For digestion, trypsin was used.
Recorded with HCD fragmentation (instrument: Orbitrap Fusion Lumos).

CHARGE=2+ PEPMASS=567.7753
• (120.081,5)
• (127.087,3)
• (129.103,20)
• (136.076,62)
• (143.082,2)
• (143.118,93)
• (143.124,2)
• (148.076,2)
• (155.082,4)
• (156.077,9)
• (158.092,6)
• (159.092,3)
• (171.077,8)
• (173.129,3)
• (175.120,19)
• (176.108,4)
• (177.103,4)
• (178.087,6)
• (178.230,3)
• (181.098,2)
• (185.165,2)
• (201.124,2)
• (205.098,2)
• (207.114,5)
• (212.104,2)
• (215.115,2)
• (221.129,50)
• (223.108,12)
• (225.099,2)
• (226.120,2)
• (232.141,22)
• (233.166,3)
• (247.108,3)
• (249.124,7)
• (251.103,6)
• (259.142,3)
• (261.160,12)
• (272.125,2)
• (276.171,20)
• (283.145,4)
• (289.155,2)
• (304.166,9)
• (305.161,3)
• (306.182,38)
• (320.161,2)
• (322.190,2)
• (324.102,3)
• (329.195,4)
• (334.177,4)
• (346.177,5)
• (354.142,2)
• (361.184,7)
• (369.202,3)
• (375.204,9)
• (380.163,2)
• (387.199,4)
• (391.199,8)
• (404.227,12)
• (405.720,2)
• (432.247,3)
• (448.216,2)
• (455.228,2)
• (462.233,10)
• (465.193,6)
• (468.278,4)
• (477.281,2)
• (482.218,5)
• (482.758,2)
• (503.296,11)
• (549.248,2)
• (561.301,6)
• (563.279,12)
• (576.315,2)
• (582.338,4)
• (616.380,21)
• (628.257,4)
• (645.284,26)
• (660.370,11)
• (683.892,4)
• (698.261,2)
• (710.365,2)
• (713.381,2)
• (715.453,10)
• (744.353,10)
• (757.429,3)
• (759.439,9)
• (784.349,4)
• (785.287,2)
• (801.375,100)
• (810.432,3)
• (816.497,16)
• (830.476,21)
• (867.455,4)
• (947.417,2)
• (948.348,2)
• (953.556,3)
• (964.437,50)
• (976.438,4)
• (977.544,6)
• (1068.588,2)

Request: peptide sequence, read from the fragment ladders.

The 2+ precursor at m/z 567.7753 corresponds to a neutral mass of 1133.536 Da.

y series | from C-terminus | start H2O + H+ (19.018):
y1 175.120: +156.102 = R
y2 322.190: +147.070 = F
y3 482.218: +160.028 = C(+57.02)
y4 645.284: +163.066 = Y
y5 744.353: +99.069 = V
y6 801.375: +57.022 = G
y7 964.437: +163.062 = Y
Step from the final y ion to the whole peptide (MH+): 170.11 = L/I with the terminal +57.02

In the b series, reading runs from the N-terminus and begins at a proton (1.007):
b 334.177: +333.170 = a gap that this step does not resolve
b 391.199: +57.022 = G

The spectrum is assigned to (+57.02)-LYGVYC(+57.02)FR, calculated mass 1133.533 Da. Telling L from I takes more than these masses.

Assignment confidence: 85%
Fragment annotation: 120.081 F immonium, 136.076 Y immonium, 143.118 a1, 158.092 y1-17, 175.120 y1, 305.161 y2-17, 306.182 a2, 320.161 int. YGV, 322.190 y2, 324.102 int. YC(+57.02), 334.177 b2, 391.199 b3, 465.193 y3-17, 482.218 y3, 628.257 y4-17, 645.284 y4, 744.353 y5, 784.349 y6-17, 801.375 y6, 947.417 y7-17, 964.437 y7